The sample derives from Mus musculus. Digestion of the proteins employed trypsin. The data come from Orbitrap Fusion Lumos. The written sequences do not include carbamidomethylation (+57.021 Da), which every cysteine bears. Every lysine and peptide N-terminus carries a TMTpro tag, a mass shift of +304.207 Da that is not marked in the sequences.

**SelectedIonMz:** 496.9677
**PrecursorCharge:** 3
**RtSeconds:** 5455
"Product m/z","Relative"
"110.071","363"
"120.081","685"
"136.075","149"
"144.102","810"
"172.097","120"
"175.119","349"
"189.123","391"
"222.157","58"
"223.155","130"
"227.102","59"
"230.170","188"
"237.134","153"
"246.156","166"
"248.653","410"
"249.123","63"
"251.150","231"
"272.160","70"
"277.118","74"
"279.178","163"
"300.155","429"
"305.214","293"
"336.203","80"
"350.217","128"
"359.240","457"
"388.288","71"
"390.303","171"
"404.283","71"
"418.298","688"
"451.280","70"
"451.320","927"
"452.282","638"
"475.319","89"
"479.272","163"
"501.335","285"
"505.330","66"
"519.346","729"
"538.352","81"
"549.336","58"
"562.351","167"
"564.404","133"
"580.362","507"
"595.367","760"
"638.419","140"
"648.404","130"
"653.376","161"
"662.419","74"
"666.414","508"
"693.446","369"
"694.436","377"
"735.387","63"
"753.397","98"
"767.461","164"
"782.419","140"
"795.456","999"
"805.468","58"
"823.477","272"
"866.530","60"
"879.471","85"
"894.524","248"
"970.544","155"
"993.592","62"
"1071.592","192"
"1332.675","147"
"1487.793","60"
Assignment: LTFEVVHLAR [99%]
Share of listed intensity explained: 60%
Cleavages seen: 9 of 9
Protein: Inositol 1,4,5-trisphosphate-gated calcium channel ITPR2 (Itpr2, Q9Z329)
Annotated peaks:
ion	m/z
y1	175.119
y2	246.156
y3	359.240
y4++	248.653
y5	595.367
y6	694.436
y7	823.477
y8	970.544
y9	1071.592
b1	418.298
b2	519.346
b3	666.414
b4	795.456
b5	894.524
b6	993.592
y4-NH3	479.272
y7-H2O	805.468
b2-H2O	501.335
b3-H2O	648.404
a1	390.303
a3	638.419
a4	767.461
a5	866.530
int. HL-CO	223.155
int. VH	237.134
int. TF	249.123
int. HL	251.150
int. FE	277.118
int. VVH	336.203
int. VHL	350.217
H immonium	110.071
F immonium	120.081
cleaved tag	305.214